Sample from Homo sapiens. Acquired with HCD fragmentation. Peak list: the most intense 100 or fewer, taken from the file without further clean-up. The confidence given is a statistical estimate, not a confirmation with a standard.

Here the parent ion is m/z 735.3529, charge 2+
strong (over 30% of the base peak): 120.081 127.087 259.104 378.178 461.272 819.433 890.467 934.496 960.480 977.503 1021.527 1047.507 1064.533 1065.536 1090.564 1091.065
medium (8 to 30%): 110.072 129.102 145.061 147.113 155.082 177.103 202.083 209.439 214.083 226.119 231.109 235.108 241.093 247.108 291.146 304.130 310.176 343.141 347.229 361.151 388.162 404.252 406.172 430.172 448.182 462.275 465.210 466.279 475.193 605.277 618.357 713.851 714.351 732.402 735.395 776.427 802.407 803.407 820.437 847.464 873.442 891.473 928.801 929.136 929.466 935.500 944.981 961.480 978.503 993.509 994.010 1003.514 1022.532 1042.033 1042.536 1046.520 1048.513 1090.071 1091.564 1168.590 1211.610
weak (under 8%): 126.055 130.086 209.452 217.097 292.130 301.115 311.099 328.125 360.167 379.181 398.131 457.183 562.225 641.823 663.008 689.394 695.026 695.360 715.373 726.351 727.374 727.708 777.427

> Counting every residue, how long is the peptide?
Its length is 16 residues.

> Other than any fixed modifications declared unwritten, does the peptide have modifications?
Yes (citrullination on R11).

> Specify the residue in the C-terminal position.
Residue: lysine (K).

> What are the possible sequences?
SGGGFSSASNR[+0.9840]GGSIK - 95%

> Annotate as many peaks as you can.
1064.533: y11, 461.272: y5, 378.178: a5, 977.503: y10, 120.081: immonium F, 819.433: y8, 890.467: y9, 259.104: b4, 1047.507: y11-NH3, 960.480: y10-NH3, 1065.536: y11 isotope, 406.172: b5, 147.113: y1, 873.442: y9-NH3, 802.407: y8-NH3, 978.503: y10 isotope, 202.083: b3, 388.162: b5-H2O, 1048.513: y11-NH3 isotope, 891.473: y9 isotope, 129.102: y1-H2O, 732.402: y7, 475.193: b6-H2O, 145.061: b2, 820.437: y8 isotope, 404.252: y4, 961.480: y10-NH3 isotope, 1211.610: y12, 231.109: a4, 347.229: y3, 618.357: y6, 235.108: int(FS), 241.093: b4-H2O, 1046.520: y11-H2O, 462.275: y5 isotope, 803.407: y8-NH3 isotope, 292.130: int(GFS), 217.097: int(FS-H2O), 379.181: a5 isotope, 726.351: precursor-H2O²⁺, 562.225: b7-H2O, 130.086: y1-NH3, 715.373: y7-NH3

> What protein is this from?
Keratin, type II cytoskeletal 3 (KRT3, P12035), residues 600 to 615.

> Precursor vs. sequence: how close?
The error is +0.4 ppm, given a calculated m/z of 735.3526.